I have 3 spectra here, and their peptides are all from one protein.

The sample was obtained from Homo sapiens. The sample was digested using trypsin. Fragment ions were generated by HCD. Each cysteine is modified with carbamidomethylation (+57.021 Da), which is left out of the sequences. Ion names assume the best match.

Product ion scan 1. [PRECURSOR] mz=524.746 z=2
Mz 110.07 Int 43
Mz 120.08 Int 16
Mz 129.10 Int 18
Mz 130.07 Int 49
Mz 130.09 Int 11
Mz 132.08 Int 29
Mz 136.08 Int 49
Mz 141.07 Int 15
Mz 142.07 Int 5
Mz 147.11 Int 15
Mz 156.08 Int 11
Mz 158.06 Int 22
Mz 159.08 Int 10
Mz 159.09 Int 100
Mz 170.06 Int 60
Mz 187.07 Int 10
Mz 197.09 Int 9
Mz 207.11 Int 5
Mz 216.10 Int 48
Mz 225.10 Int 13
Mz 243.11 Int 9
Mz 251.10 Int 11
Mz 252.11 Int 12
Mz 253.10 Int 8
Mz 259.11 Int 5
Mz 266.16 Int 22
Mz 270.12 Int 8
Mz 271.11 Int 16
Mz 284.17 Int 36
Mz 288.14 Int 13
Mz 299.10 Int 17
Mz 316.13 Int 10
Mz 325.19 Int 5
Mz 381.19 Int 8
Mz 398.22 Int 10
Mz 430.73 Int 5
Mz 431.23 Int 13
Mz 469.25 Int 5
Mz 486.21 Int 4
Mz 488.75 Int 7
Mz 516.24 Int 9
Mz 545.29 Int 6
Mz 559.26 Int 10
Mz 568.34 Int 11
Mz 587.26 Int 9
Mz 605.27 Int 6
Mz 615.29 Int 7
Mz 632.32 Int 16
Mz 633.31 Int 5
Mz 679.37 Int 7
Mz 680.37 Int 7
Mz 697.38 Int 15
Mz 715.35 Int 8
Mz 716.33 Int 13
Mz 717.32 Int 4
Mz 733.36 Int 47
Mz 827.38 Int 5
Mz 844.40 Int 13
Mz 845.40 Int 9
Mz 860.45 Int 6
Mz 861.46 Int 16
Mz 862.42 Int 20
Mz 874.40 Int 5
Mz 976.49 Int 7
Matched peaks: imm. H at 110.07; imm. F at 120.08; y1-H2O at 129.10; y1-NH3 at 130.09; y1 at 147.11; imm. W at 159.09; y2-H2O at 266.16; y2 at 284.17; a2 at 288.14; b2 at 316.13; y3-NH3 at 381.19; y3 at 398.22; b4-H2O at 486.21; precursor-NH3^2 at 516.24; y4 at 545.29; y5-NH3 at 615.29; y5 at 632.32; y6-H2O at 715.35; y6 at 733.36; y7-H2O at 844.40; y7 at 862.42
Peptide call: WETSFNHK
Chance of being right: 99%

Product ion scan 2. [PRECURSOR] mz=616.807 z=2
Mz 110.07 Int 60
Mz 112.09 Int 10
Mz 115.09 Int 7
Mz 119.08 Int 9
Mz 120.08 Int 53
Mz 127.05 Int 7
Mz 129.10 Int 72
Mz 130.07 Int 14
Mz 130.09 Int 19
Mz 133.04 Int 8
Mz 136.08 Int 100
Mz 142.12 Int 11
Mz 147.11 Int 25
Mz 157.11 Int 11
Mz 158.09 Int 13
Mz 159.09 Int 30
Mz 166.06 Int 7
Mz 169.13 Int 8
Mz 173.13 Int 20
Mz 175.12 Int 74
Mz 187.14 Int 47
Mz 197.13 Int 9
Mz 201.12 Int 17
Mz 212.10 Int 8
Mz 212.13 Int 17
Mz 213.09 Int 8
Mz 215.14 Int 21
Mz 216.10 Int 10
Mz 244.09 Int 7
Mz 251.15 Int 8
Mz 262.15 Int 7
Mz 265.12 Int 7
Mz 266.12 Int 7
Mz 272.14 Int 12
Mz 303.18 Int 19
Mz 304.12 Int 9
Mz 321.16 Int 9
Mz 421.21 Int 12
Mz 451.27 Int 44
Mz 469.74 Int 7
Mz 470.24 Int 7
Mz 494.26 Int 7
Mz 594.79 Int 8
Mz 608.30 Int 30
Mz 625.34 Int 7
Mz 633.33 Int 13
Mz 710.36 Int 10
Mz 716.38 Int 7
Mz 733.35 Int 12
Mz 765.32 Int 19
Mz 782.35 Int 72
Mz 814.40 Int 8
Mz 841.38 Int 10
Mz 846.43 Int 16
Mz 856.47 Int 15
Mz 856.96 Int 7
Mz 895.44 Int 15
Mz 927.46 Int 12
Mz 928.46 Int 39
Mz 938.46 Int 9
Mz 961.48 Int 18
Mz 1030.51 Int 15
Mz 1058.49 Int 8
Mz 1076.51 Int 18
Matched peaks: imm. R-NH3 at 112.09; imm. F at 120.08; imm. Y at 136.08; y1-H2O at 157.11; y1-NH3 at 158.09; y1 at 175.12; b2 at 272.14; y2-NH3 at 321.16; y3 at 451.27; precursor-NH3^2 at 608.30; b6-NH3 at 765.32; b6 at 782.35; y6 at 814.40; b7 at 895.44; y7 at 961.48; b8 at 1058.49; y8 at 1076.51
Peptide call: RDFTFDLYR
Chance of being right: 99%

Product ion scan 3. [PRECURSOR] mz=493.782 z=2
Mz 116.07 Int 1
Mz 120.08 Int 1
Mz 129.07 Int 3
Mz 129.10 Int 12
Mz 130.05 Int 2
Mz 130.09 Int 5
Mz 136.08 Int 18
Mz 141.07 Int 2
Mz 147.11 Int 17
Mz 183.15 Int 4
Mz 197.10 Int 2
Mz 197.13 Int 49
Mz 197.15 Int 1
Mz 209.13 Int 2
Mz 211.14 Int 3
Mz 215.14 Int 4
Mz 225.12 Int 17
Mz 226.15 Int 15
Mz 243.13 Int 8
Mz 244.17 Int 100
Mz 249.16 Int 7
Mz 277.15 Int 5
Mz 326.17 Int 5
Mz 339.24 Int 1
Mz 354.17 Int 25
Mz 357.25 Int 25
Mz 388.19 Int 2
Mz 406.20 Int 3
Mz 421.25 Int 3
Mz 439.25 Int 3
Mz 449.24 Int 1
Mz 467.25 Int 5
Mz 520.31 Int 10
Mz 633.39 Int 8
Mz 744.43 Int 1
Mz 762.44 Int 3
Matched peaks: y1-H2O at 129.10; y1-NH3 at 130.09; imm. Y at 136.08; y1 at 147.11; LP-CO internal at 183.15; a2 at 197.13; LP internal at 211.14; LE-CO internal at 215.14; b2 at 225.12; y2-H2O at 226.15; LE internal at 243.13; y2 at 244.17; LY-CO internal at 249.16; LY internal at 277.15; a3 at 326.17; y3-H2O at 339.24; b3 at 354.17; y3 at 357.25; ELY-H2O internal at 388.19; ELY internal at 406.20; a4 at 439.25; b4-H2O at 449.24; b4 at 467.25; y4 at 520.31; y5 at 633.39; y6-H2O at 744.43; y6 at 762.44
Peptide call: (pyro)-QLELYLPK
Chance of being right: 99%

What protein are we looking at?
Plasma serine protease inhibitor (SERPINA5, P05154).

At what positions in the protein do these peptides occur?
RDFTFDLYR (46-54), WETSFNHK (209-216), QLELYLPK (298-305).

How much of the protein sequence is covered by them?
They account for 25 of the protein's 406 residues (6%).